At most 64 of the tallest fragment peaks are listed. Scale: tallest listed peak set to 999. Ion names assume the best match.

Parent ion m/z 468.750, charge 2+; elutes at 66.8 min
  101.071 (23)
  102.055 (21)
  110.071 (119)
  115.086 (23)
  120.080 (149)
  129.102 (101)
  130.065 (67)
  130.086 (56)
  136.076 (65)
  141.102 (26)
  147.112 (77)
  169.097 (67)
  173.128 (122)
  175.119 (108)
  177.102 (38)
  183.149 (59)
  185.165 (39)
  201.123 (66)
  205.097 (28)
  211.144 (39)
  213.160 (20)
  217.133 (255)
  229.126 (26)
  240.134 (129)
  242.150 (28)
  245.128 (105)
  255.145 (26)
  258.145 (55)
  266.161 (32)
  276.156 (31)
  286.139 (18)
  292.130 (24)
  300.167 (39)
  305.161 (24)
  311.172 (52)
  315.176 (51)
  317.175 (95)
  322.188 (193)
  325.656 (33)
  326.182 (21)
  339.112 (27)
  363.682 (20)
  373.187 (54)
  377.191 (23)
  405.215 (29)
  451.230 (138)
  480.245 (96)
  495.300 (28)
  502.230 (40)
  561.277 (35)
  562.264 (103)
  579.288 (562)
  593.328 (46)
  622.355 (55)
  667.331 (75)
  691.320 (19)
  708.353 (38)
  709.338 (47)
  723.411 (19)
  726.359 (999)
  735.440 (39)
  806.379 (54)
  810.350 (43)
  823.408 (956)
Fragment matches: 175.12 (y1); 322.19 (y2); 451.23 (y3); 579.29 (y4); 726.36 (y5); 363.68 (y5++); 823.41 (y6); 211.14 (b2); 305.16 (y2-NH3); 561.28 (y4-H2O); 562.26 (y4-NH3); 708.35 (y5-H2O); 806.38 (y6-NH3); 183.15 (a2); 217.13 (internal-PF-CO); 245.13 (internal-PF); 373.19 (internal-PFQ); 502.23 (internal-PFQE); 101.07 (Imm-Q); 102.06 (Imm-E); 120.08 (Imm-F)
Proposed peptides:
1. IPFQEFR 0.99
Molecular formula: C45H65N11O11 | Calculated mass: 935.4865 Da | Explained intensity: 65% | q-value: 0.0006 | Source protein: Myosin motor domain-containing protein (g.35009, A0A1B6F7J6) | Position in protein: 248-254 | Order not fixed by the main ion series: none

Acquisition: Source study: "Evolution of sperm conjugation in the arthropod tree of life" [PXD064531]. Proteins were digested with trypsin. For these measurements the instrument was Orbitrap Fusion Lumos.